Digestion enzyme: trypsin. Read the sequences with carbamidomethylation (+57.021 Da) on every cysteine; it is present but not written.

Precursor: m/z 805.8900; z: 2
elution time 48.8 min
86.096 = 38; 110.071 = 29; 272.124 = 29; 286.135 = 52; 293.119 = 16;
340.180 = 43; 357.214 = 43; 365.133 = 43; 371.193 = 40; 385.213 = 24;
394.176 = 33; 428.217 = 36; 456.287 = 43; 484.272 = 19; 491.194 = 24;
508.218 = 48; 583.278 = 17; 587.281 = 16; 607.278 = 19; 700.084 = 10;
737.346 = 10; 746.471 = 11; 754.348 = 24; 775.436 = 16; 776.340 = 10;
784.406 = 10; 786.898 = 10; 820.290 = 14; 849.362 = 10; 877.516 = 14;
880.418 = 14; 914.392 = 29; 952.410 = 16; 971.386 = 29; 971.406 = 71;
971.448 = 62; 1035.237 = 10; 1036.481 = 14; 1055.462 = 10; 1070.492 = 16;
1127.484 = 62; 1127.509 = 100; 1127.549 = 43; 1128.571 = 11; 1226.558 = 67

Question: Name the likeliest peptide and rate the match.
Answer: IGDVVGVGCFVNSCK
Reliability: 0.99

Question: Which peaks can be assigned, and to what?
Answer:
1127.509,y10
971.406,y8
1226.558,y11
286.135,b3
508.218,y4
456.287,a5
357.214,a4
365.133,int GCF
371.193,int GDVV
86.096,L/I immonium
394.176,y3
272.124,int GDV
914.392,y7
385.213,b4
491.194,y4-NH3
754.348,y6
484.272,b5
607.278,y5
1070.492,y9
737.346,y6-NH3

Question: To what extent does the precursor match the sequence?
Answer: The error is +3.8 ppm, given a calculated m/z of 805.8869.

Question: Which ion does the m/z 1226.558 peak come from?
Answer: m/z 1226.558 is assigned as y11, that is, the last 11 residues (VGVGCFVNSCK), charge 1+.